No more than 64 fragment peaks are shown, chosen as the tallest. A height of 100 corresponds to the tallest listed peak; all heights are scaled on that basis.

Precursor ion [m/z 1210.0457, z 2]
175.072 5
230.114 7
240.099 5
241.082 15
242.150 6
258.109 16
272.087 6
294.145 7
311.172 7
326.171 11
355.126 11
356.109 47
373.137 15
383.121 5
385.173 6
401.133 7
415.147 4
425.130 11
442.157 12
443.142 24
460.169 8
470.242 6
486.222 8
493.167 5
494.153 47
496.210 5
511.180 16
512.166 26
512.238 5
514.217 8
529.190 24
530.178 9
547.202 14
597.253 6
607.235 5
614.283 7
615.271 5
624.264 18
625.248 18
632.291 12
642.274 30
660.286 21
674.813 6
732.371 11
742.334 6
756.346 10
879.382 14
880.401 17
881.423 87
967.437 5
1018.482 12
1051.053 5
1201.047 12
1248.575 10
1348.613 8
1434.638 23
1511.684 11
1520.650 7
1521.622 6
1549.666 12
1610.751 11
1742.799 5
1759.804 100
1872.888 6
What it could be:
1. QEDSSLPLDGETEHPPFQYVM, probability 99%
Mods: none | Formula: C106H155N25O38S | Calculated mass: 2418.0686 Da | Error: +3.4 ppm | Bond coverage: 10 of 20 | From protein: Upstream-binding protein 1 (UBP1, Q9NZI7) | Residues: 48-68 | Precursor neutral mass: 2418.077 Da | Order not shown by the fragments: Q1-E2, P7-L8, G10-E11, T12-E13, P15-M21
Fragment annotation:
m/z 1759.804: y15
m/z 881.423: y7
m/z 356.109: b3-NH3
m/z 642.274: b6-H2O
m/z 529.190: b5-H2O
m/z 443.142: b4-NH3
m/z 1434.638: y12
m/z 660.286: b6
m/z 880.401: y15^2
m/z 258.109: b2
m/z 241.082: b2-NH3
m/z 373.137: b3
m/z 547.202: b5
m/z 632.291: a6
m/z 442.157: b4-H2O
m/z 1201.047: precursor-H2O^2
m/z 1018.482: y8
m/z 1549.666: y13
m/z 732.371: int. PPFQYV
m/z 355.126: b3-H2O
m/z 326.171: int. PLD
m/z 1248.575: y10
m/z 530.178: b5-NH3
m/z 460.169: b4
m/z 230.114: a2
m/z 1520.650: b14-H2O
m/z 470.242: int. PPFQ
m/z 1872.888: y16
m/z 240.099: b2-H2O
m/z 512.238: int. PLDGE
m/z 967.437: b9-H2O
m/z 175.072: int. SS

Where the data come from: Sample origin: Homo sapiens. MS2 fragmentation method: HCD.